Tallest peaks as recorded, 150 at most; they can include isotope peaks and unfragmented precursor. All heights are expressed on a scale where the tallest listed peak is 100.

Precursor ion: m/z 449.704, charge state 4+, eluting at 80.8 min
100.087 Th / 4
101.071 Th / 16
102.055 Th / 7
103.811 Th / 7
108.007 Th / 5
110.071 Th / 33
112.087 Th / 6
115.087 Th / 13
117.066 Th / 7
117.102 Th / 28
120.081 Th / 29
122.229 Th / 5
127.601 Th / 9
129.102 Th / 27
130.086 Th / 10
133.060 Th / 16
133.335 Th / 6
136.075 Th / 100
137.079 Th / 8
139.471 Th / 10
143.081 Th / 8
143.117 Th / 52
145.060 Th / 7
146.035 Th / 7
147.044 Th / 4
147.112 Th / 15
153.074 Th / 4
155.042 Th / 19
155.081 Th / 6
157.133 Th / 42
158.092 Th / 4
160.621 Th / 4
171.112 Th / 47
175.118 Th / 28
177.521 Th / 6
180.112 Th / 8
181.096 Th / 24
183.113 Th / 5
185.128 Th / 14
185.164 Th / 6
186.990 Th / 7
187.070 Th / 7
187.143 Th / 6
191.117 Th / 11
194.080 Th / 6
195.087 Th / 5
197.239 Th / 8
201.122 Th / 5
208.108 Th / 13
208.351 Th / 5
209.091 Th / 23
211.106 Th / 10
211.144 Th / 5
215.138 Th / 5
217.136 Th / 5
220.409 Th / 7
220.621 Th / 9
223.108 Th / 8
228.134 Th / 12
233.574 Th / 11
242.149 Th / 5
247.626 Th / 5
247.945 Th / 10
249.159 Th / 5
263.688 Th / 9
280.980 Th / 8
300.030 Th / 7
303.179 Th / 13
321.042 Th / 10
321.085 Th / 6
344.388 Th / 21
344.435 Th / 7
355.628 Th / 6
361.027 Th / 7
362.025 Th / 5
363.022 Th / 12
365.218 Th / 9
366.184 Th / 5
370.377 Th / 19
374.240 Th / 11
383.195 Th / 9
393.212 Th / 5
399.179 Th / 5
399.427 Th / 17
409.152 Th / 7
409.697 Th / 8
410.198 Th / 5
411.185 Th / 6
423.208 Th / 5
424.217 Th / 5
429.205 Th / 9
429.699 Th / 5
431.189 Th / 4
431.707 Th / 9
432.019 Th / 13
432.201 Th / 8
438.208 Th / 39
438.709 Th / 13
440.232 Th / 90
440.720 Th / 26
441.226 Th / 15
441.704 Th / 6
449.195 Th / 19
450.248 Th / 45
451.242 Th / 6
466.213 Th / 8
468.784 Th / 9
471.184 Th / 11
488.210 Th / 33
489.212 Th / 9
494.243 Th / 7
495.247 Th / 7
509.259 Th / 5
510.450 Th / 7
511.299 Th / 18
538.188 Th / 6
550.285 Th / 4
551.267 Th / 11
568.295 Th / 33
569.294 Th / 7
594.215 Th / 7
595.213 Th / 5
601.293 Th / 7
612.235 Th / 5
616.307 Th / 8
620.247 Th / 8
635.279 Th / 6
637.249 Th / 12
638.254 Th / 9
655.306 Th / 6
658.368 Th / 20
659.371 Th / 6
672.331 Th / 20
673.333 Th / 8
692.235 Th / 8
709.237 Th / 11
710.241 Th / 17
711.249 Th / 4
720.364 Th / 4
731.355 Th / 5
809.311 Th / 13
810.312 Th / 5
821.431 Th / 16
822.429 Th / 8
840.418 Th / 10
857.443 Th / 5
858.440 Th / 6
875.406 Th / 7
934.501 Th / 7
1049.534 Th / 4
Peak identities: y1 at 175.118, y3 at 303.179, y4 at 440.232, y4(2+) at 220.621, y5 at 568.295, y6 at 731.355, y6(2+) at 366.184, y7(2+) at 409.697, y8 at 875.406, y8(2+) at 438.208, b2 at 171.112, b3 at 242.149, b6 at 594.215, b7 at 709.237, y1-17 at 158.092, y4-17 at 423.208, y5-17 at 551.267, y8-18(2+) at 429.205, y8-17(2+) at 429.699, a2 at 143.117, imm(Q) at 101.071, imm(H) at 110.071, imm(R-17) at 112.087, imm(Y) at 136.075, imm(Y) M+1 at 137.079, y7(2+) M+1 at 410.198, y8(2+) M+1 at 438.709, y5 M+1 at 569.294, b6 M+1 at 595.213
Peptide candidates:
1. VAALEGDVLGSYQHGAR with an iron(III) ion in place of three protons (+52.911 Da); the site is not settled [good, 90%]
Protein match: Elongation factor Ts (tsf, P0A6P3)
Location: 135-151
Neutral mass: 1794.787 Da

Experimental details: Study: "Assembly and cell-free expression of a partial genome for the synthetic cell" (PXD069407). Conditions of this sample: material: cell-free expression reaction (PURE system); time: 16 h at 37 °C; extract: tryptic digest. Enzyme: trypsin. MS/MS acquired on Q Exactive.